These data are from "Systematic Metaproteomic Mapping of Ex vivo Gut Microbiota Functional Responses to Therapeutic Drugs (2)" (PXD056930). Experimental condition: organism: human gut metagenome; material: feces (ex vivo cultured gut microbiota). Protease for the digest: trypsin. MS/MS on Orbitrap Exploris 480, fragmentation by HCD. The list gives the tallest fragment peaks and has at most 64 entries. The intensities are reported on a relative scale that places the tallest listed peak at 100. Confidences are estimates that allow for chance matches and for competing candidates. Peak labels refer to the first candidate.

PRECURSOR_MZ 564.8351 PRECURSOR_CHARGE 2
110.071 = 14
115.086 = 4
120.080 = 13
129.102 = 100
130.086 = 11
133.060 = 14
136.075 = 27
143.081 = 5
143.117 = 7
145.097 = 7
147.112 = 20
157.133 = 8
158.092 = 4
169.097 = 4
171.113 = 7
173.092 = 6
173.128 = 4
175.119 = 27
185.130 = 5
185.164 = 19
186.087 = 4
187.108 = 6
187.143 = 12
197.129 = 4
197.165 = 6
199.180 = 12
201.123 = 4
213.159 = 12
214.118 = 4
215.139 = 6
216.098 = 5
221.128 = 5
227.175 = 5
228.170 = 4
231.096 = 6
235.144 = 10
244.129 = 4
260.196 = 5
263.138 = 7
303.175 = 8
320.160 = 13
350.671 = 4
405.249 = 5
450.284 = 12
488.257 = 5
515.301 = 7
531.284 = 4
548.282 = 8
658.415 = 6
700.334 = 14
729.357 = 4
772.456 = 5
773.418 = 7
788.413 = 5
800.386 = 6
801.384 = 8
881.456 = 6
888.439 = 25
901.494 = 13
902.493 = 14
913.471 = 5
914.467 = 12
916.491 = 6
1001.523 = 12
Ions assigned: 147.112: y1+ | 260.196: y2+ | 658.415: y6+ | 772.456: y7+ | 901.494: y8+ | 515.301: y9++ | 228.170: b2+ | 129.102: y1-H2O+ | 130.086: y1-NH3+ | 902.493: y8+ isotope
Possible sequences:
- VKENPITSIK | 90%
Elemental formula: C50H89N13O16
Mass error: +0.6 ppm
Matched intensity: 29%
Cleavages seen: 6 of 9
Cleavage: one end was not made by the enzyme
Residues the ladder does not order: P5-S8